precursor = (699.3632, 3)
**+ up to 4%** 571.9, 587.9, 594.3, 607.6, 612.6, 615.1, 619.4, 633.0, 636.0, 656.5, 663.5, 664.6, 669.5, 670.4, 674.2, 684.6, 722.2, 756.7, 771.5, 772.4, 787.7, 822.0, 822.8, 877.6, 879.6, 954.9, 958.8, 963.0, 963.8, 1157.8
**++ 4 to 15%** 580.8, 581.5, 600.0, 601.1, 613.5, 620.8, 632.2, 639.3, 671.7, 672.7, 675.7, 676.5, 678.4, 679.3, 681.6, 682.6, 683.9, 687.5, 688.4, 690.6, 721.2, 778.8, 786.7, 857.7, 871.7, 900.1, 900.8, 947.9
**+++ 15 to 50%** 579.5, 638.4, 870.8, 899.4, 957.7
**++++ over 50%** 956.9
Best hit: ALDGPSDVAAGLVSSHPYAIR (99%)
Modified residues: none; Chemical formula: C92H146N26O30; Share of listed intensity explained: 43%; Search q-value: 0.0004; Observed mass: 2095.068 Da; Stretches of unproven order: A1-L2, P5-V8, A9-H16, P17-R21
Fragment ions:
600.0: y18+++ or y11++
619.4: y5
638.4: b7-H2O or y19+++
671.7: y13++
870.8: y17++
899.4: y18++
947.9: y19-NH3++ or y19-H2O++
956.9: y19++

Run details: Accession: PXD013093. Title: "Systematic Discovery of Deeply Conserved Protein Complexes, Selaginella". In terms of species, the sample is from Selaginella moellendorffii. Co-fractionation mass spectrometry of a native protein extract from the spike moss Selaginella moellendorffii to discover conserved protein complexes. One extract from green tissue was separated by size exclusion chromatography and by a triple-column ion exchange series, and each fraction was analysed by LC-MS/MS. Sample conditions: run type: fraction series; material: green tissue; extract: native protein extract, size exclusion chromatography; fraction: SEC fraction 30. The proteins underwent trypsin digestion. Run on Orbitrap Fusion Lumos. Fragment m/z values are accurate only to about 0.5.